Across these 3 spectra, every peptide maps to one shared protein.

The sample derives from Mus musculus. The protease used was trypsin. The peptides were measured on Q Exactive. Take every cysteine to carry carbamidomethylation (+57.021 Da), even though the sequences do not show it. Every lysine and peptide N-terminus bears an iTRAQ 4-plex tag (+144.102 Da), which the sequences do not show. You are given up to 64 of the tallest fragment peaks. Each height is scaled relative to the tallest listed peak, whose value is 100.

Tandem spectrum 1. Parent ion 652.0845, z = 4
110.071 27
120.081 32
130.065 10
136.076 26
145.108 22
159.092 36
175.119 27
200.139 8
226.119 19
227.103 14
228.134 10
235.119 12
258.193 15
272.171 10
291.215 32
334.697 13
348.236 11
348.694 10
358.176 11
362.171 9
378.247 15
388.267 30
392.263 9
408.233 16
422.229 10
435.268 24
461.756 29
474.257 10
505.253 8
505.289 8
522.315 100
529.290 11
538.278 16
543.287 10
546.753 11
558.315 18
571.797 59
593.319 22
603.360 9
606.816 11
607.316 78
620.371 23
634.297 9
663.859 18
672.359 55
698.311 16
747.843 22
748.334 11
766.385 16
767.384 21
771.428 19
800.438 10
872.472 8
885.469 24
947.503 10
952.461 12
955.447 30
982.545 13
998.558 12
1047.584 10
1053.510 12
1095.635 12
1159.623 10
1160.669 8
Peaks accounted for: y1+ +K at 291.22, y2+ +S at 378.25, y3+ +C at 538.28, y5+ +TQ at 767.38, y7+ +GM at 955.45, y8++ +H at 546.75, y11++ +TSD at 698.31, y12++ +V at 747.84, b1+ +L at 258.19, b3+ +WN at 558.32, b4+ +N at 672.36, b5+ +V at 771.43, b6+ +N at 885.47, b7+ +L at 998.56, imm H at 110.07, imm W at 159.09, cleaved tag at 145.11
Candidate sequences:
1) LWNNVNLIVTSDHGMTQCSK	99%

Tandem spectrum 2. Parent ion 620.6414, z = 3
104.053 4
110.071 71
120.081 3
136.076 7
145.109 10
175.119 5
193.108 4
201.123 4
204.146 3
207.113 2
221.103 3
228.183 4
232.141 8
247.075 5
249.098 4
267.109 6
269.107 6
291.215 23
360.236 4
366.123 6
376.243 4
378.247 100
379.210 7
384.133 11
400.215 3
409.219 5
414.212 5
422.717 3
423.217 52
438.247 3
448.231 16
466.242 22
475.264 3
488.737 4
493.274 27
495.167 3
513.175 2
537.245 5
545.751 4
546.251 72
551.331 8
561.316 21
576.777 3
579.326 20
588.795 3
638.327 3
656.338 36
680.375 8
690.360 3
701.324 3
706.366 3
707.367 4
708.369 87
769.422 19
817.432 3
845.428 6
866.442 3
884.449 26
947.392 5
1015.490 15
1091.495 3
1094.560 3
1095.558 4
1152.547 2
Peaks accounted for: y1+ +K at 291.22, y2+ +S at 378.25, y3+ +D at 493.27, y4+ +Y at 656.34, y5+ +I at 769.42, y6+ +D at 884.45, y7+ +M at 1015.49, y8+ +H at 1152.55, y8++ at 576.78, b1+ +S at 232.14, b2+ +F at 379.21, b3+ +S at 466.24, b4+ +L at 579.33, b5+ +E at 708.37, b6+ +H at 845.43, b6++ at 423.22, b7++ +M at 488.74, b8+ +D at 1091.50, b8++ at 546.25, y2-H2O+ at 360.24, y3-H2O+ at 475.26, y4-H2O+ at 638.33, y6-H2O+ at 866.44, b3-H2O+ at 448.23, b4-H2O+ at 561.32, b5-H2O+ at 690.36, b6-H2O++ at 414.21, b8-H2O++ at 537.25, a1+ at 204.15, a3+ at 438.25, a4+ at 551.33, a5+ at 680.38, a6+ at 817.43, int. SL at 201.12, int. MD at 247.08, int. EH-H2O at 249.10, int. EH at 267.11, int. HM at 269.11, int. HMD at 384.13, int. EHMD at 513.18, imm M at 104.05, imm H at 110.07, imm F at 120.08, imm Y at 136.08, cleaved tag at 145.11
Candidate sequences:
1) SFSLEHMDIYDSK	99%

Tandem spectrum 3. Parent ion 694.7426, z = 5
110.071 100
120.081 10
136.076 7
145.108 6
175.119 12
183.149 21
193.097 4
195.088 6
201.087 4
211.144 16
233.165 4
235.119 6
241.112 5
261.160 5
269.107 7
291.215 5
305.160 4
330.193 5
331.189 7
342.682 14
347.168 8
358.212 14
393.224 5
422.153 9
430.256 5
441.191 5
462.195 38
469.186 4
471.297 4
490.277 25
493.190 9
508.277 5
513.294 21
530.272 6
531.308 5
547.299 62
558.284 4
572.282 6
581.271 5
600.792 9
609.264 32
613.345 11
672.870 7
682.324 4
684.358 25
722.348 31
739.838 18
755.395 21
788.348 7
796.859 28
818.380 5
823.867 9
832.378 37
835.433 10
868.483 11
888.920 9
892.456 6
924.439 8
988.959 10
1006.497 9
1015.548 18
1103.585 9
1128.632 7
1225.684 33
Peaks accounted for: y1+ +R at 175.12, y3+ +AF at 393.22, y4+ +P at 490.28, y5+ +G at 547.30, y6+ +H at 684.36, y6++ at 342.68, y7+ +A at 755.40, y8+ +L at 868.48, y9+ +F at 1015.55, y9++ at 508.28, y10+ +I at 1128.63, y11+ +P at 1225.68, y11++ at 613.35, b2+ +SD at 347.17, b3+ +D at 462.20, b4+ +F at 609.26, b5+ +L at 722.35, b6+ +L at 835.43, b7+ +G at 892.46, b8+ +N at 1006.50, b9++ +H at 572.28, b10++ +G at 600.79, b11++ +Y at 682.32, b12++ +D at 739.84, b13++ +N at 796.86, b14++ +A at 832.38, b15++ +L at 888.92, b16++ +A at 924.44, b17++ +E at 988.96, y2-NH3+ at 305.16, y5-NH3+ at 530.27, b13-NH3++ at 788.35, b14-NH3++ at 823.87, a4+ at 581.27, int. PI-CO at 183.15, int. HG at 195.09, int. AE at 201.09, int. PI at 211.14, int. FL-CO at 233.17, int. HP at 235.12, int. MH-CO at 241.11, int. FL at 261.16, int. MH at 269.11, int. PIF at 358.21, int. AEMH at 469.19, int. PIFL at 471.30, imm H at 110.07, imm F at 120.08, imm Y at 136.08, cleaved tag at 145.11
Candidate sequences:
1) SDDFLLGNHGYDNALAEMHPIFLAHGPAFR	99%

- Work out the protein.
  Ectonucleotide pyrophosphatase/phosphodiesterase family member 5 (Enpp5, Q9EQG7).

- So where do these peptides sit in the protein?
  SFSLEHMDIYDSK (103-115), LWNNVNLIVTSDHGMTQCSK (227-246), SDDFLLGNHGYDNALAEMHPIFLAHGPAFR (331-360).

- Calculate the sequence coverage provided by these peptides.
  The peptides include 63 of the 477 residues of the protein (13%).